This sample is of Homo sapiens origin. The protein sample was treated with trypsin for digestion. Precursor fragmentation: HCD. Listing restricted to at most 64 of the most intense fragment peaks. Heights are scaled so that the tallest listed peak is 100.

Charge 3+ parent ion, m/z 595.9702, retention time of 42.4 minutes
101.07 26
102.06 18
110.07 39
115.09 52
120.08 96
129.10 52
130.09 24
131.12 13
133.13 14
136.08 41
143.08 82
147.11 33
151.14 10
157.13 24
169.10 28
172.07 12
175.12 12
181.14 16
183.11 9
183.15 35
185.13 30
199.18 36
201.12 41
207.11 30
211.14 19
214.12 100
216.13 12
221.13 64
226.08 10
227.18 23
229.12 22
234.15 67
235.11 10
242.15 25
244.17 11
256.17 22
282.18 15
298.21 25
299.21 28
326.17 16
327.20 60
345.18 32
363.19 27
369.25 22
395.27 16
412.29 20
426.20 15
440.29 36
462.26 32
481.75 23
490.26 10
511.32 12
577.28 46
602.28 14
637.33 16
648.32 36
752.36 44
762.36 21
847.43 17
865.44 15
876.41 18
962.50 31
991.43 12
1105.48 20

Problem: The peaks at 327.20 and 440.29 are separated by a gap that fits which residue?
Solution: Spacing 113.09 -> leucine or isoleucine (L/I), residue mass 113.08.

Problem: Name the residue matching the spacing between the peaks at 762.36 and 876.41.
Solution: The gap amounts to 114.05; the matching residue is asparagine (N) at residue mass 114.04.

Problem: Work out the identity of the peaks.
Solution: 101.07 is Imm-Q, 102.06 is Imm-E, 115.09 is a_2, 129.10 is y_1-H2O, 130.09 is y_1-NH3, 143.08 is b_2, 147.11 is y_1, 214.12 is b_3, 216.13 is y_2-H2O, 234.15 is y_2, 256.17 is int AAL, 298.21 is int ALL, 299.21 is a_4, 327.20 is b_4, 345.18 is y_3-H2O, 363.19 is y_3, 369.25 is int AALL, 412.29 is a_5, 440.29 is b_5, 462.26 is y_4, 577.28 is y_5, 648.32 is y_6, 762.36 is y_7, 876.41 is y_8, 991.43 is y_9, 1105.48 is y_10

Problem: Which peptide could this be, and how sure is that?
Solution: {"AAALLLQNDNNADVESK": "99%"}

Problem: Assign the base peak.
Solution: The peak at m/z 214.12 is assigned to b_3, which represents the first 3 residues (AAA), charge 1+.

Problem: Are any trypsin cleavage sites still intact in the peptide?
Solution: Count: 0.